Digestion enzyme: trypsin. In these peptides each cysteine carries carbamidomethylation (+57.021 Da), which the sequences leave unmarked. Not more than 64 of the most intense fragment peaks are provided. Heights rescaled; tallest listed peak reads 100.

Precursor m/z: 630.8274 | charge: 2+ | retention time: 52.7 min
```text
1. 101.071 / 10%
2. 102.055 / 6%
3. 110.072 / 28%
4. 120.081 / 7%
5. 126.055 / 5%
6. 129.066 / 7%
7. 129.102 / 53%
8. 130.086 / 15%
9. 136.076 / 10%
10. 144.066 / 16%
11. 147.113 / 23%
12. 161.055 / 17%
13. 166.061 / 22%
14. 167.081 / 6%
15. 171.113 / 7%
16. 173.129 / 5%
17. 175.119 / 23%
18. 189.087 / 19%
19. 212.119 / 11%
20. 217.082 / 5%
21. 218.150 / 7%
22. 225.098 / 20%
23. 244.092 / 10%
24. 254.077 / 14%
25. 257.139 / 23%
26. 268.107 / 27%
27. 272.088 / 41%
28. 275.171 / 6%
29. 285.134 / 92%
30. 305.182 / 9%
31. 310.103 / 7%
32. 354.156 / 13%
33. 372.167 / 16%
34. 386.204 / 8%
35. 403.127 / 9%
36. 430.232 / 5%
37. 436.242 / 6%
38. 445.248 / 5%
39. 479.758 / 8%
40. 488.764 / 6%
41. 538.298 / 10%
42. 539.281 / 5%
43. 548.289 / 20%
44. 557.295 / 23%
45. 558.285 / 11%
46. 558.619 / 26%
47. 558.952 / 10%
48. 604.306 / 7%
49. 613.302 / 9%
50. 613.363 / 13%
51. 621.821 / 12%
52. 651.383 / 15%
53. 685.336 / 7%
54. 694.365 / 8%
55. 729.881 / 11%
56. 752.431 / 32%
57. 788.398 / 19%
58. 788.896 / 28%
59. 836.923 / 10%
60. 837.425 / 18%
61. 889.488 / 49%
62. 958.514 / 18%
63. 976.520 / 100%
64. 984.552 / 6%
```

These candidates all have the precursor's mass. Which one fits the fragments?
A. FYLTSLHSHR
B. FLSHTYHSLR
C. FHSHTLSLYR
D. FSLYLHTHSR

C fits best. The counts of b and y ions that match are 3 for A, 2 for B, 11 for C and 2 for D.

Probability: 99%
Peak assignments: 175.12 y1, 538.30 y4, 651.38 y5, 752.43 y6, 889.49 y7, 445.25 y7²⁺, 976.52 y8, 488.76 y8²⁺, 557.30 y9²⁺, 285.13 b2, 372.17 b3, 436.24 y7-H2O²⁺, 958.51 y8-H2O, 479.76 y8-H2O²⁺, 548.29 y9-H2O²⁺, 354.16 b3-H2O, 257.14 a2, 621.82 p-H2O²⁺, 225.10 internal HS, 110.07 Imm-H, 120.08 Imm-F, 136.08 Imm-Y